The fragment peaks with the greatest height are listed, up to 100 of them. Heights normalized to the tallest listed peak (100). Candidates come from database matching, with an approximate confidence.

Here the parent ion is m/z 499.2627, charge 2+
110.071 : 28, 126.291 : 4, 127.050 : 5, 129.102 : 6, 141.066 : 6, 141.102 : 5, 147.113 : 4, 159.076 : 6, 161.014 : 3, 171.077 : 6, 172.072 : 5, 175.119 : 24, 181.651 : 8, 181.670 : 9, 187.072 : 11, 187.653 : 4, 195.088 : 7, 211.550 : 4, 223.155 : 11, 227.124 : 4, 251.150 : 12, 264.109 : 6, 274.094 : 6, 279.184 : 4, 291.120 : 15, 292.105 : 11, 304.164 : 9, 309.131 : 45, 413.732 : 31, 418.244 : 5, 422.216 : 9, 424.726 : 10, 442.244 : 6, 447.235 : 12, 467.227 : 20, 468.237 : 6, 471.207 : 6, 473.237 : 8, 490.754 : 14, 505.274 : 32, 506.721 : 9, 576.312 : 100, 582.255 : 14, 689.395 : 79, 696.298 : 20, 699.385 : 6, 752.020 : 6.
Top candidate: NGHLASATAR
Certainty: 99%
Modified residues: none
Formula: C40H68N16O14
Precursor error: +0.8 ppm
Share of listed intensity explained: 68%
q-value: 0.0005
From protein: Uncharacterized protein (Rv1048c, P96353)
Residues: 201-210
Protein's organism: Mycobacterium tuberculosis
Precursor neutral mass: 996.511 Da
Stretches of unproven order: A7-A9
Identified fragments: y1 +R (175.12), y4 +ATA (418.24), y5 +S (505.27), y6 +A (576.31), y7 +L (689.40), y8++ +H (413.73), y9++ +G (442.24), b2 +NG (172.07), b3 +H (309.13), b4 +L (422.22), b3-H2O (291.12), b3-NH3 (292.11), parent-NH3++ (490.75), int(AS-H2O) (141.07), int(AS) (159.08), int(GH) (195.09), int(HL-CO) (223.16), int(HL) (251.15), Imm-H (110.07)

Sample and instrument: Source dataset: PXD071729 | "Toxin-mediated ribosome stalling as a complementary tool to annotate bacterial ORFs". Species: Mycobacterium tuberculosis H37Rv. The peptides come from proteins digested with trypsin. Spectrometer: Orbitrap Eclipse.